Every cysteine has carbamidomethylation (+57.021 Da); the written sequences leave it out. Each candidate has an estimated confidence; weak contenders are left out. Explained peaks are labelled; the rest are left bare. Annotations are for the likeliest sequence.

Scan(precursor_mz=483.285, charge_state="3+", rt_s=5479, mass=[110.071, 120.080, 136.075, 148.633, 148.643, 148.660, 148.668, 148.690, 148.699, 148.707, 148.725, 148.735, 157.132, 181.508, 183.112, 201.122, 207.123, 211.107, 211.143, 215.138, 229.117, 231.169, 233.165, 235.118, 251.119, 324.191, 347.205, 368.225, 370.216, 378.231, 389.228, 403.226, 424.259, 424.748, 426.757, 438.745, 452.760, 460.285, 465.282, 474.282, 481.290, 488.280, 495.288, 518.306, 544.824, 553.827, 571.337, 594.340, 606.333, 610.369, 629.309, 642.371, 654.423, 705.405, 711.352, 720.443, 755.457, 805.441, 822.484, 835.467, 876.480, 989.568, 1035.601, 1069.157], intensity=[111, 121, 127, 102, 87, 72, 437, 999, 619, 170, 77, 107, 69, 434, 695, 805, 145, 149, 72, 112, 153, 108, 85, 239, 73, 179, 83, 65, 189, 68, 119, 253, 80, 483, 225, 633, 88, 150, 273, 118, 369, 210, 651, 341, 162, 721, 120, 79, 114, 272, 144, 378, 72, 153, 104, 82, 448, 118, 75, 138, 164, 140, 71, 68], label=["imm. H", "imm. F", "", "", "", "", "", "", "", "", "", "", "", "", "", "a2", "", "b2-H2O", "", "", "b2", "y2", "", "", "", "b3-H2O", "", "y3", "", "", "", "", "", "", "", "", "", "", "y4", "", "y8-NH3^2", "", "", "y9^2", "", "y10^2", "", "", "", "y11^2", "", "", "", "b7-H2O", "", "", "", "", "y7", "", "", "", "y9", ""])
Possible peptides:
* EVLAGRPLFPHVL (high, 99%)
Formula: C69H110N18O16 | Theoretical neutral mass: 1446.8347 Da | Explained intensity: 28% | Bond coverage: 7 of 12 | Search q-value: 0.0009 | Protein match: Heterogeneous nuclear ribonucleoprotein U (HNRNPU, Q00839) | Species: Homo sapiens | Specificity: one end was not made by the enzyme | Residues whose order the peaks leave open: E1-V2, G5-R6, P7-F9, V12-L13

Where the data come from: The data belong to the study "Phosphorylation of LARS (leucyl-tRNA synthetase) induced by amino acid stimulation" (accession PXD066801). Sample: Homo sapiens. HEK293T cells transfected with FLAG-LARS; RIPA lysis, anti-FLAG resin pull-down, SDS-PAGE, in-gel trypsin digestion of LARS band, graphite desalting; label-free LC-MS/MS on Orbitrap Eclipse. Sample conditions: strain: HEK293T; material: cells; genotype: overexpression of FLAG-tagged LARS; extract: anti-FLAG affinity purification, in-gel digest of LARS band. The sample was digested using trypsin. For these measurements the instrument was Orbitrap Eclipse.